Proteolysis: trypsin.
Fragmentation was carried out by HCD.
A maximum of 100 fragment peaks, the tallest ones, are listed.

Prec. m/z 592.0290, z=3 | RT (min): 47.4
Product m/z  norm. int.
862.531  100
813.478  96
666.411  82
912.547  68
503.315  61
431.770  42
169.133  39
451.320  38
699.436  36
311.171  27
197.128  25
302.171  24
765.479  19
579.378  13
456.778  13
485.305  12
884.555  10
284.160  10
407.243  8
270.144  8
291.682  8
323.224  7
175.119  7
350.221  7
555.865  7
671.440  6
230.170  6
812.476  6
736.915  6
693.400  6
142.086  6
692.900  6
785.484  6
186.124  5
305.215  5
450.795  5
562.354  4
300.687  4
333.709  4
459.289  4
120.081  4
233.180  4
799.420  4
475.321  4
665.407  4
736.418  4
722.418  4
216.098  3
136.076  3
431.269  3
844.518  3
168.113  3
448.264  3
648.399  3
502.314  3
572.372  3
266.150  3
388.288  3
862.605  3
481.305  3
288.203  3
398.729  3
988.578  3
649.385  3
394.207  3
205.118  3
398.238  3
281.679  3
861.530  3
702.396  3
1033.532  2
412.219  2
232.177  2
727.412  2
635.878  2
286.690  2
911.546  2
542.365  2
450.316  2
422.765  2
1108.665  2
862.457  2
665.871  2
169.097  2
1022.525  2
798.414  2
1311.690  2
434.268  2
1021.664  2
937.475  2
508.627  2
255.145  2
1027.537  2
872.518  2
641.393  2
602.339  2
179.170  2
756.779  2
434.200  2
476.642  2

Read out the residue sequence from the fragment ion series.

Neutral mass 1773.065 Da (precursor m/z 592.0290, 3+).

Starting from water plus a proton (19.018), the y series reads from the C-terminus:
y1 451.320: +432.302 = K(+304.21)
y2 579.378: +128.058 = Q
y3 666.411: +87.033 = S
y4 765.479: +99.068 = V
y5 862.531: +97.052 = P
From the last y ion to the whole peptide (MH+): 911.54 = a gap of unknown composition

Here is the b series, read from the N-terminus and starting from a proton (1.007):
b2 503.315: +502.308 = a mass that would fit P + T, after taking off the terminal +304.21
b4 699.436: +196.121 = a mass that would fit P + V
b5 813.478: +114.042 = N
b6 912.547: +99.069 = V
b8 1108.665: +196.118 = a mass that would fit P + V
The gap from the last b ion to the whole peptide (MH+, less water) is 647.40, which corresponds to a gap of unknown composition

Putting the steps together: [502.308 Da][196.121 Da]NVPVSQK(tmtpro). This is not a full sequence.

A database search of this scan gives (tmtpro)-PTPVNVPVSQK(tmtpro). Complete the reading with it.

502.308 = (tmtpro)-PT (calculated 502.308)
196.121 = PV (calculated 196.121)
The peptide's calculated mass is 1773.065 Da.

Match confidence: 0.99
Marked peaks:
y1: 451.32
y2: 579.38
y3: 666.41
y3++: 333.71
y4: 765.48
y5: 862.53
y5++: 431.77
y6++: 481.31
b2: 503.32
b4: 699.44
b5: 813.48
b6: 912.55
b8: 1108.67
y2-NH3: 562.35
y2-NH3++: 281.68
y3-H2O: 648.40
y3-NH3: 649.39
y5-H2O: 844.52
y5-H2O++: 422.77
b2-H2O: 485.31
a2: 475.32
a3: 572.37
a4: 671.44
a5: 785.48
a6: 884.56
int PV-CO: 169.13
int PV: 197.13
int SQ: 216.10
int PVS-H2O: 266.15
int PVS: 284.16
int PVN: 311.17
int TPVN: 412.22
cleaved tag: 305.22